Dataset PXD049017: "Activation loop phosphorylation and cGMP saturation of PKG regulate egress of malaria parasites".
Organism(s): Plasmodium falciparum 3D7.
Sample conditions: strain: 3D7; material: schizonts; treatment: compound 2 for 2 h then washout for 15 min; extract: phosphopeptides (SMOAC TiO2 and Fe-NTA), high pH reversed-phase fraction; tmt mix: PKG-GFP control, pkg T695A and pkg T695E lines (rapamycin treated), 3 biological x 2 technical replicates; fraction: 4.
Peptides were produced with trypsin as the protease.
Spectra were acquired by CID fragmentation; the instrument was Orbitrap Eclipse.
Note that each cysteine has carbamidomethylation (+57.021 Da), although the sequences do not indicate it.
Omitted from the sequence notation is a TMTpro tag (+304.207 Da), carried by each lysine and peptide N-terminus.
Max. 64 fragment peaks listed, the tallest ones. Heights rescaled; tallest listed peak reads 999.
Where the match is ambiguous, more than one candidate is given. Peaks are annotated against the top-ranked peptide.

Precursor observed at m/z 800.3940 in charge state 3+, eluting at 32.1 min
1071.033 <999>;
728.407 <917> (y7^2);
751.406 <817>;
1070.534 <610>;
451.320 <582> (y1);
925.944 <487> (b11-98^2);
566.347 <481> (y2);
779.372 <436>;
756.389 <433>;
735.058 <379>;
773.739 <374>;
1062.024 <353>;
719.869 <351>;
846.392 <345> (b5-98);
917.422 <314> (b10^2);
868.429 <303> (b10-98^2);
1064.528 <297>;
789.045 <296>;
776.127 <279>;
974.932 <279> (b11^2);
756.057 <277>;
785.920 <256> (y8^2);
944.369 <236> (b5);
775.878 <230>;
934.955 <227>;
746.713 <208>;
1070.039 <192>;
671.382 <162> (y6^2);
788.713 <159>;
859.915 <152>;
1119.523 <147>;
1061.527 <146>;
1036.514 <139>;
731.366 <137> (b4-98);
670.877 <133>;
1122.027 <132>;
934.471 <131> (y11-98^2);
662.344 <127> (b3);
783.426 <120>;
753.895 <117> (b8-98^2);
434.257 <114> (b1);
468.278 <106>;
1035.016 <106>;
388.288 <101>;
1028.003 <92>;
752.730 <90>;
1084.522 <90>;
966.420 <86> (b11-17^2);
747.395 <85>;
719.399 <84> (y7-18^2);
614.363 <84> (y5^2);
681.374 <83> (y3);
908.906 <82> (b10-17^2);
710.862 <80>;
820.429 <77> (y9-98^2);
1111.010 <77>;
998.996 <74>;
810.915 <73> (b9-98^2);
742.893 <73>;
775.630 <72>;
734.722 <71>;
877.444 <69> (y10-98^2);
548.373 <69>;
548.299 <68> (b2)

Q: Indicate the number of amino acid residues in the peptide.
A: 12 residues.

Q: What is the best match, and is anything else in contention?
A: ENNS[+79.9663]DNNKNDDK
Est. probability: 99%

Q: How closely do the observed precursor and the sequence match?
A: A theoretical m/z of 800.3934 puts the error at +0.8 ppm.

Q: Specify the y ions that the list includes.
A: y1, y2, y3, y5, y6, y7 and y8.